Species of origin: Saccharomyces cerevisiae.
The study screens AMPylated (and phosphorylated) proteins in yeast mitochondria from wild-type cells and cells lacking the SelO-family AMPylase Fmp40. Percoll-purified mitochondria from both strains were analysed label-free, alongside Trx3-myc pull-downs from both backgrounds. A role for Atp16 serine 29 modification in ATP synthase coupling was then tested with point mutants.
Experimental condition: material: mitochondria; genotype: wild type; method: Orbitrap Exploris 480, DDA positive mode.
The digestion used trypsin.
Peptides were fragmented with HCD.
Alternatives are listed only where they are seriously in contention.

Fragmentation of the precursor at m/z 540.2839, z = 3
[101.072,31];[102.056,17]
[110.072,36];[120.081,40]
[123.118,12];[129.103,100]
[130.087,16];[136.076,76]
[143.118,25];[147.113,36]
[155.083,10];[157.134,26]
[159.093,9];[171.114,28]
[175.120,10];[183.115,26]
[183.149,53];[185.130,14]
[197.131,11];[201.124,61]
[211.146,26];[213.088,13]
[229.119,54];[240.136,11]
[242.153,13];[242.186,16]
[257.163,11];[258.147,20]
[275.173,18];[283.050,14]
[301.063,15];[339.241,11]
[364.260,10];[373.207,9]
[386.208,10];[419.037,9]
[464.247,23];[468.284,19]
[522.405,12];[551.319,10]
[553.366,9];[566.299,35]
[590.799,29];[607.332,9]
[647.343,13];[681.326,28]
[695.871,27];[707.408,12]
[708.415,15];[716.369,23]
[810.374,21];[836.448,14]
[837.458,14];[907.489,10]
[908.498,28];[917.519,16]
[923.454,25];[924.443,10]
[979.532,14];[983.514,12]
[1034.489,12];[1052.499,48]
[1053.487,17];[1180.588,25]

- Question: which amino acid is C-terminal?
  K, lysine.

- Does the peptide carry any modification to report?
  Negative.

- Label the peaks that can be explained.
  101.07 Imm-Q
102.06 Imm-E
129.10 y(1)-H2O
130.09 y(1)-NH3
136.08 Imm-Y
147.11 y(1)
201.12 a(2)
229.12 b(2)
257.16 y(2)-H2O
258.15 y(2)-NH3
275.17 y(2)
339.24 internal PLK
386.21 y(3)-NH3
464.25 y(11)³⁺
468.28 internal PLKE
566.30 y(4)
590.80 y(9)²⁺
647.34 y(10)²⁺
681.33 y(5)
695.87 y(11)²⁺
810.37 y(6)
923.45 y(7)
1034.49 y(8)-H2O
1052.50 y(8)
1180.59 y(9)

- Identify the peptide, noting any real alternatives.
  IDPLKELEDYQQK
How sure: high